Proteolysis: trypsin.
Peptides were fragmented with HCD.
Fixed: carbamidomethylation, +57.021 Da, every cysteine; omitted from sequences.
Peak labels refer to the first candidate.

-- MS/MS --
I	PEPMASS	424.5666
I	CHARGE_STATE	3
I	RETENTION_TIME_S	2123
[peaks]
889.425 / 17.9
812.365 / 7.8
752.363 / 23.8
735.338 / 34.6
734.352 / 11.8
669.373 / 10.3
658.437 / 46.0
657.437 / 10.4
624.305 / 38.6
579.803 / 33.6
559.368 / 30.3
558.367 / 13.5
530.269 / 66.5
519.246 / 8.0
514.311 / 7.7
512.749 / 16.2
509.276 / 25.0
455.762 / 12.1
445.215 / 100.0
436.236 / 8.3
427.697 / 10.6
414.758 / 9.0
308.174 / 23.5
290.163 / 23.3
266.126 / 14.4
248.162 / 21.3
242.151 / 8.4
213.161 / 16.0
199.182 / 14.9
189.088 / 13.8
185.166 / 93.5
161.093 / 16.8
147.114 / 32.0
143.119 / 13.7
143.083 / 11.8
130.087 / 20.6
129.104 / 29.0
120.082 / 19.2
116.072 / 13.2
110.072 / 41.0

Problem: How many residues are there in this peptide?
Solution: Residues: 12.

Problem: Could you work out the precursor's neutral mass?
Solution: First m/z − 1.00728, then × 3: 1270.678 Da.

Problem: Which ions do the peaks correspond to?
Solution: y8²⁺ (445.215), a2 (185.166), y10²⁺ (530.269), immonium H (110.072), y6 (624.305), y7-NH3 (735.338), y11²⁺ (579.803), y1 (147.114), y1-H2O (129.104), y5 (509.276), y7 (752.363), internal GIH (308.174), y2 (248.162), y1-NH3 (130.087), immonium F (120.082), y8 (889.425), b2 (213.161), internal HQ (266.126), y2-NH3²⁺ (116.072), y7-H2O (734.352), internal GIHQ (436.236)

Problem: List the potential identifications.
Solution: LVGIHQN[Deamidated]GGFTK
Confidence in the match: 99%

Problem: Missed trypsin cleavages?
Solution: No missed cleavages.

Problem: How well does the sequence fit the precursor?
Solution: The calculated m/z comes out at 424.5629, for an error of +8.6 ppm.

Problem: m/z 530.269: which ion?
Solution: m/z 530.269 represents y10²⁺, namely the last 10 residues (GIHQNGGFTK), charge 2+.

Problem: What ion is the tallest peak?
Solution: That's y8²⁺ at m/z 445.215, in other words the last 8 residues (HQNGGFTK), charge 2+.